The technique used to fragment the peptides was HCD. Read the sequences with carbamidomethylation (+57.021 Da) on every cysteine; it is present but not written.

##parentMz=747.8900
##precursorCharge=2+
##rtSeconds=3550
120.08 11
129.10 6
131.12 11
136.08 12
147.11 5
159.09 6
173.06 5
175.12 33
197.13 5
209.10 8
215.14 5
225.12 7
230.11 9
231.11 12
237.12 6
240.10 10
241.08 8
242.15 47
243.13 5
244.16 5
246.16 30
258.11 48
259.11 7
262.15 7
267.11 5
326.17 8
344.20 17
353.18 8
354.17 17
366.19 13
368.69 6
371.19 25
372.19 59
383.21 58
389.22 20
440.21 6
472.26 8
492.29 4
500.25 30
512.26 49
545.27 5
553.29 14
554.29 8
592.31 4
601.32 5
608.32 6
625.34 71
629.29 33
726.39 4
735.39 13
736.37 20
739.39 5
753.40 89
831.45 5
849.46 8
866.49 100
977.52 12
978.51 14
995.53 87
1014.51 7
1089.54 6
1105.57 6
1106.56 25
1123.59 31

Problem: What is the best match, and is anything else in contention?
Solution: [Gln->pyro-Glu]-QFLQELQLEHAR - near certain, 99%

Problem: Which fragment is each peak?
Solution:
* 175.12 = y_1
* 246.16 = y_2
* 383.21 = y_3
* 512.26 = y_4
* 625.34 = y_5
* 753.40 = y_6
* 866.49 = y_7
* 995.53 = y_8
* 1123.59 = y_9
* 259.11 = b_2
* 372.19 = b_3
* 500.25 = b_4
* 629.29 = b_5
* 366.19 = y_3-17
* 608.32 = y_5-17
* 735.39 = y_6-18
* 736.37 = y_6-17
* 368.69 = y_6-17^2
* 849.46 = y_7-17
* 977.52 = y_8-18
* 1105.57 = y_9-18
* 1106.56 = y_9-17
* 553.29 = y_9-18^2
* 231.11 = a_2
* 344.20 = a_3
* 472.26 = a_4
* 209.10 = internal HA
* 215.14 = internal EL-28
* 225.12 = internal EL-18
* 230.11 = internal QE-28
* 240.10 = internal QE-18
* 242.15 = internal LQ
* 243.13 = internal EL
* 258.11 = internal QE
* 267.11 = internal EH
* 353.18 = internal LQE-18
* 371.19 = internal LQE
* 389.22 = internal FLQ
* 120.08 = immonium F

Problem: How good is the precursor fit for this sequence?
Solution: We calculate m/z 747.8886, so the error is +1.9 ppm.

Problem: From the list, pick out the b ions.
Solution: b2, b3, b4 and b5.

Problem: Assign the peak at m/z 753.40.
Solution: m/z 753.40 is due to y_6, that is, the last 6 residues (QLEHAR), charge 1+.